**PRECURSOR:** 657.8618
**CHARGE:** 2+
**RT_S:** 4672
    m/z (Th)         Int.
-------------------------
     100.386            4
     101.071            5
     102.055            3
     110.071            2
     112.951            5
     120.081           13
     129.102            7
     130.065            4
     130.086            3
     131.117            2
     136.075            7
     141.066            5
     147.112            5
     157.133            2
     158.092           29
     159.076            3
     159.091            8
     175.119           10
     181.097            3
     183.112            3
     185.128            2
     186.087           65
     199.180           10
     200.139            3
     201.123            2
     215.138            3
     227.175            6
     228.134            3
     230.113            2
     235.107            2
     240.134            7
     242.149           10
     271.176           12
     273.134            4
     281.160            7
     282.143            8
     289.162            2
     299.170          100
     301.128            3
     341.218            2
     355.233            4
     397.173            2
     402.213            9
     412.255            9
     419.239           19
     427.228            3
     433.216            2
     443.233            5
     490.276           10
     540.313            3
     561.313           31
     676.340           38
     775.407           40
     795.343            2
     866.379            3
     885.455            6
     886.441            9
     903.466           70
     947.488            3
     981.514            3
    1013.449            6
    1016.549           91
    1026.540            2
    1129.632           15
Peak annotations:
* 175.119 = y1 +R
* 419.239 = y3 +PF
* 490.276 = y4 +A
* 561.313 = y5 +A
* 676.340 = y6 +D
* 775.407 = y7 +V
* 903.466 = y8 +Q
* 1016.549 = y9 +I
* 1129.632 = y10 +I
* 186.087 = b2 +NA
* 299.170 = b3 +I
* 412.255 = b4 +I
* 540.313 = b5 +Q
* 402.213 = y3-NH3
* 885.455 = y8-H2O
* 886.441 = y8-NH3
* 443.233 = y8-H2O 2+
* 281.160 = b3-H2O
* 282.143 = b3-NH3
* 158.092 = a2
* 271.176 = a3
* 157.133 = int. AI-CO
* 185.128 = int. AI
* 199.180 = int. II-CO
* 200.139 = int. QV-CO
* 227.175 = int. II
* 228.134 = int. QV
* 240.134 = int. AAP
* 242.149 = int. IQ
* 341.218 = int. IQV
* 355.233 = int. IIQ
* 101.071 = Q immonium
* 120.081 = F immonium
Likeliest peptide: NAIIQVDAAPFR (0.99)
PTMs: none
Molecular formula: C59H95N17O17
Calculated mass: 1313.7092 Da
Mass error: -0.1 ppm
Matched intensity: 86%
Backbone bonds with an ion: 9 of 11
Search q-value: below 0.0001
From protein: 40S ribosomal protein S8 (AXG93_4343s1180, A0A176VVF4)
Location: 100-111
Precursor neutral mass: 1313.709 Da
Order taken from the database: N1-A2, P10-F11

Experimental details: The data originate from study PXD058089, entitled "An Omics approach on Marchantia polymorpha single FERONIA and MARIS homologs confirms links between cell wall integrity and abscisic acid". Sample from Marchantia polymorpha. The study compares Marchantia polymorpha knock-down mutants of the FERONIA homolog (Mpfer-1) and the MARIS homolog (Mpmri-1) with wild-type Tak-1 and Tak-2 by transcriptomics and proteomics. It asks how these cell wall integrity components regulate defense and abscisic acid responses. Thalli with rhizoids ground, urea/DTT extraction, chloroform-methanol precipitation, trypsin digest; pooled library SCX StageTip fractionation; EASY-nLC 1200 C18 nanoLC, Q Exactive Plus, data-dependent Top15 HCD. Conditions of this sample: run type: fraction series; material: thallus with rhizoids; pooled conditions: Tak-1, Tak-2, Mpfer-1, Mpmri-1; extract: strong cation exchange fractionation; fraction: SCX fraction 8. Protein cleavage by trypsin. Which instrument and fragmentation? Q Exactive Plus and HCD.